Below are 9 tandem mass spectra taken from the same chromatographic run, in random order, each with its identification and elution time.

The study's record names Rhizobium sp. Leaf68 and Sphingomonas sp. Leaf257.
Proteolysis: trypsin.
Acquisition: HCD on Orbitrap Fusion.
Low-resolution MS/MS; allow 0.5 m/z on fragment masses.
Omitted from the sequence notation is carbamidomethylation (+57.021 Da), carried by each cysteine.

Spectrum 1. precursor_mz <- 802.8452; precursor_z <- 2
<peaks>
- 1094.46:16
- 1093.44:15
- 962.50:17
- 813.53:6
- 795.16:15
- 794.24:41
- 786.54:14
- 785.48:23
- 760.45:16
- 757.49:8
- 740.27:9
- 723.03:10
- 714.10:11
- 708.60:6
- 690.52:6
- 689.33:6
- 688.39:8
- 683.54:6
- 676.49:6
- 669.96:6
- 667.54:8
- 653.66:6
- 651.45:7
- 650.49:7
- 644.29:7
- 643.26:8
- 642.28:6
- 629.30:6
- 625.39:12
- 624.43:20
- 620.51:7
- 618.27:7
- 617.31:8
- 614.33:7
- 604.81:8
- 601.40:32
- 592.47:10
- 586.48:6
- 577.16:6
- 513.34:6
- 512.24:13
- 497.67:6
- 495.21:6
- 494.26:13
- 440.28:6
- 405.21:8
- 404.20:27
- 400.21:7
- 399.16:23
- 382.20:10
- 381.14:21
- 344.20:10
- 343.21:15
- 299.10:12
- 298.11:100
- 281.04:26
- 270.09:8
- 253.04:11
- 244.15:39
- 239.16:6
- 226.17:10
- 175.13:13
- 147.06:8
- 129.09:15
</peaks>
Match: CHTIMNCANVCPK
Posterior probability: 0.99
Could also be: nothing close
Assigned peaks: 298.11 = b2 | 794.24 = precursor-H2O(2+) | 244.15 = y2 | 601.40 = b10(2+) | 404.20 = y3 | 281.04 = b2-NH3 | 399.16 = b3 | 381.14 = b3-H2O | 962.50 = y8 | 129.09 = y1-H2O | 1093.44 = y9 | 494.26 = b4-H2O | 512.24 = b4 | 723.03 = y12(2+) | 226.17 = y2-H2O | 740.27 = b6-NH3 | 405.21 = y3 isotope | 617.31 = y5 | 270.09 = a2 | 688.39 = y6 | 147.06 = y1 | 643.26 = b5 | 400.21 = b3 isotope | 495.21 = b4-H2O isotope
RT: 29.8 min

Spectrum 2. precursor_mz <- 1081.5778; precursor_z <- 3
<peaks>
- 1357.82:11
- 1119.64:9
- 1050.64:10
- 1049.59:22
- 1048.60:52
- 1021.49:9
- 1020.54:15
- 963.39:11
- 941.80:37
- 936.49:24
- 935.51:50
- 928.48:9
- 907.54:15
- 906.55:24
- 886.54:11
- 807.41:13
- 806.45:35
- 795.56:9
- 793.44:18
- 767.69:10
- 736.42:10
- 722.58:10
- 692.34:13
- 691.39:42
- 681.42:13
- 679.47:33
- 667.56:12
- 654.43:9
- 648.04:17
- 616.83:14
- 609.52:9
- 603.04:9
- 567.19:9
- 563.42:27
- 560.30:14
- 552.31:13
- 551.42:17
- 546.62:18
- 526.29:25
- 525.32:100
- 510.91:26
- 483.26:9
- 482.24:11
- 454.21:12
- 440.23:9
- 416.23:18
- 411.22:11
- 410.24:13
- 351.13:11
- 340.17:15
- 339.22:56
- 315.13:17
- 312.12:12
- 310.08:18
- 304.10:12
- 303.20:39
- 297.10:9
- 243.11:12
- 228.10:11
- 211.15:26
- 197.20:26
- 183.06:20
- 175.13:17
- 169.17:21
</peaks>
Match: NVHLSGGAGIGGVLEPLQADPVIIEDGAFIGAR
Posterior probability: 0.99
Could also be: nothing close
Assigned peaks: 1048.60 = y10 | 935.51 = y9 | 691.39 = y7 | 303.20 = y3 | 941.80 = y18(2+) | 806.45 = y8 | 679.47 = y13(2+) | 563.42 = y5 | 510.91 = b12(2+) | 906.55 = b10 | 936.49 = y9 isotope | 1049.59 = y10 isotope | 416.23 = y4 | 793.44 = b9 | 551.42 = b5 | 175.13 = y1 | 907.54 = b10 isotope | 1020.54 = b12 | 616.83 = b14(2+) | 560.30 = b13(2+) | 807.41 = y8 isotope | 681.42 = b15(2+) | 692.34 = y7 isotope | 351.13 = b3 | 1357.82 = y13 | 963.39 = b11 | 482.24 = b11(2+) | 736.42 = b8 | 1021.49 = b12 isotope | 1119.64 = b13
RT: 103.4 min

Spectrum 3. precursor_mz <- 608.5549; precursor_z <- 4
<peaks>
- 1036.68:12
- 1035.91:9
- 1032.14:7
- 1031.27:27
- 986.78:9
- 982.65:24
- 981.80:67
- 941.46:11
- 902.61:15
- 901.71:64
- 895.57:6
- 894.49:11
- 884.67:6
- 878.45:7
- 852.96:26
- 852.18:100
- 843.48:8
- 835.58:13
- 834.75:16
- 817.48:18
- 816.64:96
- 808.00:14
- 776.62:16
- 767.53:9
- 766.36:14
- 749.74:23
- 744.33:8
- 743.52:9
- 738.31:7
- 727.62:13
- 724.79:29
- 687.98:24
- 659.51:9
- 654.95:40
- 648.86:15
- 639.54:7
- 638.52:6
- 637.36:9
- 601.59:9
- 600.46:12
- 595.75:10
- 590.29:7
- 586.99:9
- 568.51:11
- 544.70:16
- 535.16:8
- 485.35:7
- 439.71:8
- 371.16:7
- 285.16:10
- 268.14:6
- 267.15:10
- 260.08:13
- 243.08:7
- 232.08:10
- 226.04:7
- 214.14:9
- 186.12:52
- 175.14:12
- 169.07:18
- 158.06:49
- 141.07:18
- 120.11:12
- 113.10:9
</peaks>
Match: NAGQVCVAPTRFHVQEGIYER
Posterior probability: 0.99
Could also be: nothing close
Assigned peaks: 852.18 = y14(2+) | 816.64 = y13(2+) | 981.80 = y16(2+) | 901.71 = y15(2+) | 186.12 = b2 | 158.06 = a2 | 654.95 = y16(3+) | 1031.27 = y17(2+) | 687.98 = y17(3+) | 169.07 = b2-NH3 | 766.36 = y6 | 120.11 = imm F | 175.14 = y1 | 894.49 = y7 | 637.36 = y5 | 767.53 = y6 isotope | 243.08 = b3 | 226.04 = b3-NH3 | 639.54 = y10(2+) | 371.16 = b4 | 895.57 = y7 isotope
RT: 53.8 min

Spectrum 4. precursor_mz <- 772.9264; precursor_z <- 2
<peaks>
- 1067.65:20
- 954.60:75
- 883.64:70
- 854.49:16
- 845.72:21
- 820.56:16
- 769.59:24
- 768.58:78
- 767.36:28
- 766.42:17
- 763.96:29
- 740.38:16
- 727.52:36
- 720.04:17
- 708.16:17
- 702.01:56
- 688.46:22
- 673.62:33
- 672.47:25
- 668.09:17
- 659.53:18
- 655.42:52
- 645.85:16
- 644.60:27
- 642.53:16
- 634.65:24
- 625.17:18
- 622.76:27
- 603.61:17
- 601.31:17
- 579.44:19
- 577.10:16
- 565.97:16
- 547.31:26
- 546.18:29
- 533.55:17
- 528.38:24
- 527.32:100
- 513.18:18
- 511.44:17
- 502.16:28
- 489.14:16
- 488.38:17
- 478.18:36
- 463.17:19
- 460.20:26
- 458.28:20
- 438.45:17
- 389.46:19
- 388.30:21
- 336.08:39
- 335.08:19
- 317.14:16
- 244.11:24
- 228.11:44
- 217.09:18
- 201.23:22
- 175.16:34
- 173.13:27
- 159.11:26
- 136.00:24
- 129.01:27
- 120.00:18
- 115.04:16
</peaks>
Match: AAGYDLADLKPALAR
Posterior probability: 0.99
Could also be: nothing close
Assigned peaks: 527.32 = y5 | 768.58 = y7 | 954.60 = y9 | 883.64 = y8 | 702.01 = y13(2+) | 655.42 = y6 | 228.11 = y2-H2O | 478.18 = b5 | 175.16 = y1 | 673.62 = y12(2+) | 763.96 = precursor-H2O(2+) | 460.20 = b5-H2O | 136.00 = imm Y | 769.59 = y7 isotope | 528.38 = y5 isotope | 1067.65 = y10 | 115.04 = a2
RT: 67.2 min

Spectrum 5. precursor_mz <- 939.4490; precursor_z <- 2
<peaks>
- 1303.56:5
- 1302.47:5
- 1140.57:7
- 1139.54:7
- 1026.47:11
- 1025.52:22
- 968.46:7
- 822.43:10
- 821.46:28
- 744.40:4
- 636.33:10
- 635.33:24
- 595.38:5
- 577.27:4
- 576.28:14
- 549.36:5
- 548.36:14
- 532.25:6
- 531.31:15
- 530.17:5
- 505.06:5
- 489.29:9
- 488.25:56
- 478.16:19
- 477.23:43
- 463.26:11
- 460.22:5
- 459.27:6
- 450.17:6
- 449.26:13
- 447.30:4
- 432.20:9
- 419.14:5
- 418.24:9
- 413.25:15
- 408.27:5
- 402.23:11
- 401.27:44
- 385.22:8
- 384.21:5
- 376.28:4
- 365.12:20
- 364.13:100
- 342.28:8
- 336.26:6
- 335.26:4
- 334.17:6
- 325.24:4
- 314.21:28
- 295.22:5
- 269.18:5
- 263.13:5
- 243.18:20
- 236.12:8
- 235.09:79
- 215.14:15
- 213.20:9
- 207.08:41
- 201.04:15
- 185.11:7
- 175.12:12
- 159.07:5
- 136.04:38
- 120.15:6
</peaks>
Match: YAELVYNGFWFSPER
Posterior probability: 0.99
Could also be: nothing close
Assigned peaks: 364.13 = b3 | 235.09 = b2 | 488.25 = y4 | 401.27 = y3 | 477.23 = b4 | 207.08 = a2 | 821.46 = y6 | 635.33 = y5 | 1025.52 = y8 | 365.12 = b3 isotope | 478.16 = b4 isotope | 576.28 = b5 | 548.36 = a5 | 449.26 = a4 | 175.12 = y1 | 402.23 = y3 isotope | 1026.47 = y8 isotope | 636.33 = y5 isotope | 489.29 = y4 isotope | 1139.54 = y9 | 968.46 = y7 | 336.26 = a3 | 120.15 = imm F | 459.27 = b4-H2O | 1302.47 = y10 | 159.07 = imm W | 384.21 = y3-NH3 | 1303.56 = y10 isotope | 577.27 = b5 isotope
RT: 102.3 min

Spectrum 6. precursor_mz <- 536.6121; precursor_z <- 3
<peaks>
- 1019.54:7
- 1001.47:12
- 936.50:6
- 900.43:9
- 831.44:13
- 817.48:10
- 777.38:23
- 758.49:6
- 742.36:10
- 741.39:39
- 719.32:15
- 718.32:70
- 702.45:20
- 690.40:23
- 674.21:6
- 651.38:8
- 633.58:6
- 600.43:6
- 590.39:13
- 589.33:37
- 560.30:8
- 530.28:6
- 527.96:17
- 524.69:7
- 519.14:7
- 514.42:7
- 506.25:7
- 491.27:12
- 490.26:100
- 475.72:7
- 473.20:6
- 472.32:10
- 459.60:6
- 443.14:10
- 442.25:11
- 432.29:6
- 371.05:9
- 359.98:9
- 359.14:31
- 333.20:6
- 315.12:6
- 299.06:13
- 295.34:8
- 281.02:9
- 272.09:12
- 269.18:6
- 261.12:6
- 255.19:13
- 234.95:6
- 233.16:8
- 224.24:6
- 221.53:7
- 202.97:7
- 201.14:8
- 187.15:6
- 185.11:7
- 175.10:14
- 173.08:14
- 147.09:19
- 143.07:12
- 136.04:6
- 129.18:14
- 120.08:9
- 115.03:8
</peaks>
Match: KGFVNGDISTVMSPR
Posterior probability: 0.99
Could also be: nothing close
Assigned peaks: 490.26 = y4 | 718.32 = b7 | 589.33 = y5 | 359.14 = y3 | 690.40 = y6 | 777.38 = y7 | 719.32 = b7 isotope | 175.10 = y1 | 255.19 = y2-NH3 | 590.39 = y5 isotope | 831.44 = b8 | 491.27 = y4 isotope | 1001.47 = b10-H2O | 272.09 = y2 | 472.32 = y4-H2O | 120.08 = imm F | 900.43 = b9-H2O | 359.98 = y3 isotope | 295.34 = y5(2+) | 1019.54 = b10 | 333.20 = b3 | 432.29 = b4 | 315.12 = b3-H2O
RT: 57.6 min

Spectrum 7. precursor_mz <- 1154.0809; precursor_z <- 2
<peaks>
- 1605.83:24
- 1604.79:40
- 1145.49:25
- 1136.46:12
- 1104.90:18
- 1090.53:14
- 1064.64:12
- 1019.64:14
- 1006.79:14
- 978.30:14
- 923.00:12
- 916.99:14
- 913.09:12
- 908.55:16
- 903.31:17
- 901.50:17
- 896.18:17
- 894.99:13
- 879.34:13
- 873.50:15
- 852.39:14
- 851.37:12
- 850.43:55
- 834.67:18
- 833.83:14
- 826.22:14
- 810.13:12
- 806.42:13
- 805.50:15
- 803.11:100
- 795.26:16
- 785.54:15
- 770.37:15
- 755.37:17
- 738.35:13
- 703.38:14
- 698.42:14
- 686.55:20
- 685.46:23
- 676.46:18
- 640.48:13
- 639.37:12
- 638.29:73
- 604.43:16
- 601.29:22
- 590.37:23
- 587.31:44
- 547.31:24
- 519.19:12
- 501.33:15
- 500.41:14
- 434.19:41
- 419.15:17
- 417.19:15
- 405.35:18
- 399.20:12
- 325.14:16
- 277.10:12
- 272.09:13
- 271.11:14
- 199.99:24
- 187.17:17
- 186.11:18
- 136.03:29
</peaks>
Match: QAAYIGVPVEGPFKPDHYRY
Posterior probability: 0.99
Could also be: nothing close
Assigned peaks: 803.11 = y13(2+) | 638.29 = y4 | 850.43 = y6 | 587.31 = b6-NH3 | 434.19 = b4 | 1604.79 = y13 | 136.03 = imm Y | 1605.83 = y13 isotope | 547.31 = b5 | 199.99 = b2 | 685.46 = b7-H2O | 604.43 = b6 | 501.33 = y3 | 417.19 = b4-NH3 | 271.11 = b3 | 703.38 = b7 | 852.39 = y14(2+) | 640.48 = y10(2+) | 519.19 = a5 | 851.37 = y6 isotope | 639.37 = y4 isotope
RT: 71.5 min

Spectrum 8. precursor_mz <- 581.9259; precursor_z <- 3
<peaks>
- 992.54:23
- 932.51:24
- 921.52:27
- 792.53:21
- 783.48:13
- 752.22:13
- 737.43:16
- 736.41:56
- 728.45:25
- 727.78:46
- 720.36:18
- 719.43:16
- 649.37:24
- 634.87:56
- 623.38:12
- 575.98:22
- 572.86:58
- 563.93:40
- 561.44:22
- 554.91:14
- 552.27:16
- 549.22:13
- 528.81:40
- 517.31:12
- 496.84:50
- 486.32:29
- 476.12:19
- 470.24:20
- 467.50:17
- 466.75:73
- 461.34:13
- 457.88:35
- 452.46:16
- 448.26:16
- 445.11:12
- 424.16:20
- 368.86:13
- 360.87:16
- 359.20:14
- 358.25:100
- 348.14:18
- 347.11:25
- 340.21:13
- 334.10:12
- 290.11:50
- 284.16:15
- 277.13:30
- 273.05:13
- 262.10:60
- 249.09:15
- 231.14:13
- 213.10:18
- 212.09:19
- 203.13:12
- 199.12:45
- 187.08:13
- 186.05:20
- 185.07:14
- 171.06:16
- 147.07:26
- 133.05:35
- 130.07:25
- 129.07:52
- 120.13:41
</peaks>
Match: CEGEFEAGQSYKPNK
Posterior probability: 0.99
Could also be: nothing close
Assigned peaks: 358.25 = y3 | 466.75 = y12(3+) | 262.10 = a2 | 634.87 = y11(2+) | 736.41 = y6 | 129.07 = y1-H2O | 496.84 = y9(2+) | 290.11 = b2 | 727.78 = y13(2+) | 120.13 = imm F | 528.81 = y14(3+) | 133.05 = a1 | 486.32 = y4 | 921.52 = y8 | 147.07 = y1 | 347.11 = b3 | 649.37 = y5 | 992.54 = y9 | 575.98 = precursor-H2O(3+) | 561.44 = y10(2+) | 792.53 = y14(2+) | 476.12 = b4 | 737.43 = y6 isotope | 359.20 = y3 isotope | 340.21 = y3-H2O | 461.34 = y8(2+) | 752.22 = b6
RT: 26.2 min

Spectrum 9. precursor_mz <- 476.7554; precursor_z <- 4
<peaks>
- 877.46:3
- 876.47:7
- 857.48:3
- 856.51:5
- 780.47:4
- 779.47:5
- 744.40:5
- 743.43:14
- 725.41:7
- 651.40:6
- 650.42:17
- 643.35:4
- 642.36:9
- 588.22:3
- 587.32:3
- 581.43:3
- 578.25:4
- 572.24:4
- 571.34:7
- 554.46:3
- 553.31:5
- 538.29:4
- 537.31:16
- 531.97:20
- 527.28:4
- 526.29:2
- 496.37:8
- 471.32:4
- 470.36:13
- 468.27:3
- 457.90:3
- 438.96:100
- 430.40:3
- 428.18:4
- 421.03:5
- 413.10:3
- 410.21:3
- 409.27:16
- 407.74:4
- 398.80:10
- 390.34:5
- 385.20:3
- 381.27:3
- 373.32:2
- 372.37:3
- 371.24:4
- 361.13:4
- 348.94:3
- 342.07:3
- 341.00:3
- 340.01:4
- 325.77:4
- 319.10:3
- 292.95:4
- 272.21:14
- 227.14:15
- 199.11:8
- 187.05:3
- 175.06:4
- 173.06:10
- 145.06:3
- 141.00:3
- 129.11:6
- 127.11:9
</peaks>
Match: GDVRVDTVADPEIKHPR
Posterior probability: 0.99
Could also be: nothing close
Assigned peaks: 438.96 = y7(2+) | 531.97 = y9(2+) | 650.42 = y5 | 409.27 = y3 | 537.31 = y4 | 743.43 = b7 | 272.21 = y2 | 173.06 = b2 | 642.36 = b6 | 496.37 = y8(2+) | 725.41 = b7-H2O | 876.47 = y7 | 651.40 = y5 isotope | 779.47 = y6 | 744.40 = b7 isotope | 175.06 = y1 | 527.28 = b5 | 428.18 = b4 | 643.35 = b6 isotope | 538.29 = y4 isotope | 877.46 = y7 isotope | 145.06 = a2 | 581.43 = y10(2+)
RT: 31.7 min